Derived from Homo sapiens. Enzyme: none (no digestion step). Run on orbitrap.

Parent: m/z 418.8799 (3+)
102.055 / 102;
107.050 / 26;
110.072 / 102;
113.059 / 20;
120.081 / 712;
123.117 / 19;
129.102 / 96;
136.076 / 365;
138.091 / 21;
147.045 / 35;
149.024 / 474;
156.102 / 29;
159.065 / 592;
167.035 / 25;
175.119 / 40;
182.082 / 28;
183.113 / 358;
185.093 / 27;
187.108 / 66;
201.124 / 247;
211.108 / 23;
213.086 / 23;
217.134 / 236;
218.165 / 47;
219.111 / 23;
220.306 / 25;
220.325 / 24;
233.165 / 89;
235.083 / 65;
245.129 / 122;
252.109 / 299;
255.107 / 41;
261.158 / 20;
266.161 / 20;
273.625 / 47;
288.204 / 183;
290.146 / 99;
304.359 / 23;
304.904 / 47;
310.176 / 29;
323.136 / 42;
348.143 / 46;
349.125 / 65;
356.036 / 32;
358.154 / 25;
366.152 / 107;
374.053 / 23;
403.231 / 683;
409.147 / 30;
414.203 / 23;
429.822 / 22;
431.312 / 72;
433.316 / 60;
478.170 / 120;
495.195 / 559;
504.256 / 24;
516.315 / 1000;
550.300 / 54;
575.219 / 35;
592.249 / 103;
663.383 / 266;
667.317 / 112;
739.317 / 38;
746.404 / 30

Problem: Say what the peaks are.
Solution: {"288.20": "y2 +RI", "403.23": "y3 +D", "516.32": "y4 +L", "663.38": "y5 +F", "252.11": "b2 +NH", "366.15": "b3 +N", "495.20": "b4 +E", "592.25": "b5 +P", "739.32": "b6 +F", "235.08": "b2-NH3", "348.14": "b3-H2O", "349.13": "b3-NH3", "478.17": "b4-NH3", "575.22": "b5-NH3", "217.13": "PF-CO internal", "233.17": "FL-CO internal", "245.13": "PF internal", "261.16": "FL internal", "102.06": "imm E", "110.07": "imm H", "120.08": "imm F"}

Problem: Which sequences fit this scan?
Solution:
1. NHNEPFLDRI - 99%

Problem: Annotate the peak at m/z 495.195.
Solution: m/z 495.195 represents b4, namely the first 4 residues (NHNE), charge 1+.

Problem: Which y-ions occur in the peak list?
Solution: y2, y3, y4 and y5.

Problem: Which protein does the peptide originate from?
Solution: Histone-lysine N-methyltransferase SETMAR (SETMAR, Q53H47), residues 483 to 492.